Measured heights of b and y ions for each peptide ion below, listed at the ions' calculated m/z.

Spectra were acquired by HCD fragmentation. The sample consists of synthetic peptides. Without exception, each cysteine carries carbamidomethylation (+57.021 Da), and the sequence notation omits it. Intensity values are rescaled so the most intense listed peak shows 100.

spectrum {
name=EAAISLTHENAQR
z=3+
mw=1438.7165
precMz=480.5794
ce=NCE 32
mass,norm. int.,annotation
175.1190,9.00,y1+
201.0870,9.00,b2+
272.1241,4.00,b3+
303.1775,3.00,y2+
374.2146,4.00,y3+
377.6832,49.00,y6++
428.2070,49.00,y7++
484.7491,15.00,y8++
488.2576,18.01,y4+
528.2651,100.00,y9++
584.8071,15.00,y10++
617.3002,34.01,y5+
620.3256,9.00,y11++
655.8442,1.00,y12++
754.3591,24.00,y6+
855.4067,20.00,y7+
968.4908,2.00,y8+
1055.5228,5.00,y9+
}

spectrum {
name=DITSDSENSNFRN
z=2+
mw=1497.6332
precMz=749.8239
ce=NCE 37
mass,norm. int.,annotation
133.0608,10.00,y1+
229.1183,100.00,b2+
289.1619,28.00,y2+
330.1660,26.00,b3+
417.1980,2.00,b4+
436.2303,30.00,y3+
550.2732,24.00,y4+
585.2445,3.00,y10++
637.3052,56.01,y5+
751.3482,68.99,y6+
880.3907,29.00,y7+
967.4228,85.99,y8+
1082.4497,45.00,y9+
1169.4818,52.98,y10+
1270.5294,40.99,y11+
}

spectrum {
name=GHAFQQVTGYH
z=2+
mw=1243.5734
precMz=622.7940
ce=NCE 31
mass,norm. int.,annotation
156.0768,66.99,y1+
195.0876,100.00,b2+
266.1248,60.01,b3+
319.1401,10.00,y2+
376.1616,17.00,y3+
413.1932,10.00,b4+
435.2169,2.00,b8++
477.2092,30.00,y4+
541.2518,10.00,b5+
576.2776,11.00,y5+
594.2833,11.00,y10++
669.3104,9.00,b6+
704.3362,8.00,y6+
768.3787,7.00,b7+
832.3948,9.00,y7+
869.4265,2.00,b8+
926.4479,6.00,b9+
979.4632,29.00,y8+
1050.5004,42.99,y9+
1089.5112,11.00,b10+
}

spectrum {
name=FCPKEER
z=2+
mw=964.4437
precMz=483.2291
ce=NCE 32
mass,norm. int.,annotation
175.1190,5.00,y1+
304.1616,9.00,y2+
308.1064,15.00,b2+
329.6796,24.00,y5++
409.6949,15.00,y6++
433.2041,5.00,y3+
561.2991,5.00,y4+
658.3519,100.00,y5+
662.2966,1.00,b5+
818.3825,3.00,y6+
}

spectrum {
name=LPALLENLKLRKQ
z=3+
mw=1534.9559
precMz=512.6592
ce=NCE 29
mass,norm. int.,annotation
211.1441,14.29,b2+
282.1812,10.71,b3+
450.2929,7.14,y7++
514.8142,7.14,y8++
544.3566,7.14,y4+
571.3562,28.57,y9++
627.8983,46.43,y10++
663.4168,100.00,y11++
672.4515,7.14,y5+
711.9432,74.98,y12++
}

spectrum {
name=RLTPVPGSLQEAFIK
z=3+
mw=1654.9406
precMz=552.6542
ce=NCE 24
mass,norm. int.,annotation
147.1128,4.00,y1+
234.6501,13.00,b4++
260.1969,2.00,y2+
284.1843,1.00,b5++
368.2054,2.00,y6++
371.2401,11.00,b3+
404.7374,1.00,b8++
407.2653,2.00,y3+
424.7475,2.00,y7++
468.2929,1.00,b4+
478.3024,3.00,y4+
545.3006,100.00,y10++
567.3613,77.98,b5+
589.8300,2.00,b11++
607.3450,6.00,y5+
625.3486,2.00,b12++
698.8828,1.00,b13++
721.4355,3.00,b7+
735.4036,14.00,y6+
808.4676,6.00,b8+
848.4876,3.00,y7+
921.5516,2.00,b9+
935.5197,3.00,y8+
992.5411,7.00,y9+
1089.5939,15.00,y10+
}

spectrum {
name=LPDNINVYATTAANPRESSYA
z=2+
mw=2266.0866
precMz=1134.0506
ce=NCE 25
mass,norm. int.,annotation
326.1711,12.00,b3+
440.2140,34.01,b4+
553.2980,50.98,b5+
667.3409,30.00,b6+
766.4094,81.01,b7+
809.3788,100.00,y7+
923.4218,47.00,y8+
929.4727,29.00,b8+
964.4791,14.00,b18++
994.4589,47.00,y9+
1000.5098,37.01,b9+
1065.4960,33.01,y10+
1077.5085,56.98,y20++
1089.5267,29.00,b20++
1166.5437,38.99,y11+
1267.5913,77.00,y12+
1338.6284,79.00,y13+
1344.6794,18.01,b13+
1458.7223,18.99,b14+
1501.6918,93.99,y14+
1714.8031,34.01,y16+
}

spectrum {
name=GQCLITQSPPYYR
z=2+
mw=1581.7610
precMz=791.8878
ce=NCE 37
mass,norm. int.,annotation
175.1190,23.00,y1+
186.0873,36.01,b2+
338.1823,9.00,y2+
346.1180,58.01,b3+
459.2020,11.00,b4+
501.2456,3.00,y3+
572.2861,2.00,b5+
598.2984,12.00,y4+
695.3511,75.98,y5+
782.3832,50.00,y6+
910.4418,24.00,y7+
1011.4894,100.00,y8+
1124.5735,49.00,y9+
1237.6576,17.00,y10+
1397.6882,12.00,y11+
}

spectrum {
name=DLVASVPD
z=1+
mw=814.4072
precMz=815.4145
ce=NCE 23
mass,norm. int.,annotation
229.1183,10.00,b2+
231.0975,45.00,y2+
328.1867,54.98,b3+
330.1660,15.00,y3+
399.2238,79.98,b4+
486.2558,60.01,b5+
488.2351,5.00,y5+
585.3243,100.00,b6+
}

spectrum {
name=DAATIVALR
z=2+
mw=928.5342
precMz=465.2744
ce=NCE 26
mass,norm. int.,annotation
175.1190,6.00,y1+
187.0713,87.99,b2+
258.1085,40.99,b3+
286.2000,6.00,y5++
288.2030,7.00,y2+
336.7238,5.00,y6++
359.1561,29.00,b4+
359.2401,31.01,y3+
372.2423,5.00,y7++
458.3085,100.00,y4+
472.2402,4.00,b5+
571.3926,64.01,y5+
672.4403,68.99,y6+
743.4774,39.99,y7+
}

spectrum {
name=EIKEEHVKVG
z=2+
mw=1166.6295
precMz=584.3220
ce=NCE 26
mass,norm. int.,annotation
175.1077,20.34,y2+
243.1339,13.56,b2+
303.2027,72.90,y3+
402.2711,15.26,y4+
463.2587,83.06,y8++
497.2718,77.98,b8++
519.8007,47.46,y9++
539.3300,16.94,y5+
546.8060,100.00,b9++
668.3726,15.26,y6+
766.3730,20.34,b6+
797.4152,50.83,y7+
865.4414,66.11,b7+
925.5101,57.62,y8+
993.5364,13.56,b8+
}

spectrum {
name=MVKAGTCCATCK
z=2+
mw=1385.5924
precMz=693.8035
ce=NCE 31
mass,norm. int.,annotation
147.1128,6.00,y1+
231.1162,18.01,b2+
307.1435,13.00,y2+
359.2112,6.00,b3+
408.1911,9.00,y3+
430.2483,22.00,b4+
479.2282,7.00,y4+
578.7490,100.00,y10++
628.2832,16.00,y11++
799.2896,9.00,y6+
900.3372,8.00,y7+
957.3587,62.01,y8+
1028.3958,91.99,y9+
1080.4635,5.00,b10+
1156.4907,35.01,y10+
1240.4941,5.00,b11+
}

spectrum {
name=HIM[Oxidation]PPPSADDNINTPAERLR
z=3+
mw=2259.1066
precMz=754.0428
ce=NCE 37
mass,norm. int.,annotation
175.1190,24.00,y1+
251.1503,91.99,b2+
288.2030,6.00,y2+
371.2219,11.00,y6++
398.1856,13.00,b3+
444.3041,7.00,y3+
592.3307,42.99,y10++
649.8442,35.01,y11++
707.3577,8.00,y12++
741.4366,20.00,y6+
742.8762,8.00,y13++
786.3923,8.00,y14++
834.9186,50.00,y15++
842.4843,6.00,y7+
883.4450,83.01,y16++
931.9714,100.00,y17++
956.5272,9.00,y8+
1005.4891,14.00,y18++
1183.6542,20.00,y10+
1191.5099,7.00,b11+
1298.6812,12.00,y11+
}

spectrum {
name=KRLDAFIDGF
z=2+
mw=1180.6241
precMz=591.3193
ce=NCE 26
mass,norm. int.,annotation
166.0863,45.00,y1+
223.1077,50.98,y2+
285.2033,2.00,b2+
338.1347,27.00,y3+
366.2136,10.00,b6++
398.2874,1.00,b3+
422.7556,21.00,b7++
451.2187,8.00,y4+
480.2691,100.00,b8++
508.7798,27.00,b9++
513.3143,13.00,b4+
584.3515,11.00,b5+
598.2871,2.00,y5+
669.3243,3.00,y6+
731.4199,43.99,b6+
844.5040,72.02,b7+
959.5309,52.00,b8+
1016.5524,26.00,b9+
1053.5364,2.00,y9+
}